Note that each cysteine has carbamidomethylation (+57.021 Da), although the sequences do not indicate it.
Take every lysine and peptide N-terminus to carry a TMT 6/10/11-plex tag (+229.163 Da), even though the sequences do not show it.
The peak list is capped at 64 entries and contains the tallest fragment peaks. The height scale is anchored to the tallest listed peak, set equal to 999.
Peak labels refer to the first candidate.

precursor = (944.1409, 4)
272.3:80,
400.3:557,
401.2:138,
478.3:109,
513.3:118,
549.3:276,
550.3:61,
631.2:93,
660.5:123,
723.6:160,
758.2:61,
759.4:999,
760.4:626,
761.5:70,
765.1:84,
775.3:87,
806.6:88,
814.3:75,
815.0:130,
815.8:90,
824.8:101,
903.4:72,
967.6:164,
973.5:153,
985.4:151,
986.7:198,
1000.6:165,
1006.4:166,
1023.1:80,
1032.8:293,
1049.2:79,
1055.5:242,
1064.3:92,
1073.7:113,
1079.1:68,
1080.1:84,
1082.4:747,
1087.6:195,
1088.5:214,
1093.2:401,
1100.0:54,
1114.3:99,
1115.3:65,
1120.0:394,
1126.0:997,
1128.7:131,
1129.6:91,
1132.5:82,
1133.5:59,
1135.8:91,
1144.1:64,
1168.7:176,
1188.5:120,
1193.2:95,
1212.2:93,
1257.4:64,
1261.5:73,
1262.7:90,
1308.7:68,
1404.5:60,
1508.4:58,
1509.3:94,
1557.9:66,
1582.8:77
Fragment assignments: {"y2": 272.3, "y3": 400.3, "y3 isotope": 401.2, "b2": 478.3, "y4": 513.3, "b3": 549.3, "b3 isotope": 550.3, "y5": 660.5, "b5": 759.4, "b5 isotope": 760.4, "y6": 775.3, "b7": 985.4, "y16 2+": 1006.4, "b16 2+": 1032.8, "y17 2+": 1064.3, "b17 2+": 1082.4, "y9-H3PO4": 1088.5, "y18 2+": 1128.7, "b8": 1132.5, "b8 isotope": 1133.5, "y19-H3PO4 2+": 1144.1, "b19-H3PO4 2+": 1188.5, "y19 2+": 1193.2, "y20 2+": 1257.4, "b24 2+": 1557.9}
Leading candidate: TFAPLPEFEQEEDDGEVT[Phospho]EDS[Phospho]DEDFIQPR (0.99)
Modified residues: phosphorylation on T18 and phosphorylation on S21; Chemical formula: C154[13C]4H232N35[15N]O67P2; Bond coverage: 17 of 28; Protein: E3 ubiquitin-protein ligase TRIM33 (TRIM33, Q9UPN9); Position in protein: 1085-1113; Measured neutral mass: 3772.534 Da; Residues whose order the peaks leave open: T1-F2, P4-L5, P6-E7, D14-E16, T18-E23, P28-R29

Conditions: The sample material stems from Homo sapiens. Conditions of this sample: strain: HEK293T; material: cells; extract: phosphopeptide enrichment (Fe-NTA); fraction: 4. Enzyme: trypsin. The mass spectrometer used was Orbitrap Fusion Lumos, with CID as the fragmentation method. Expect fragment mass errors of up to 0.5 m/z.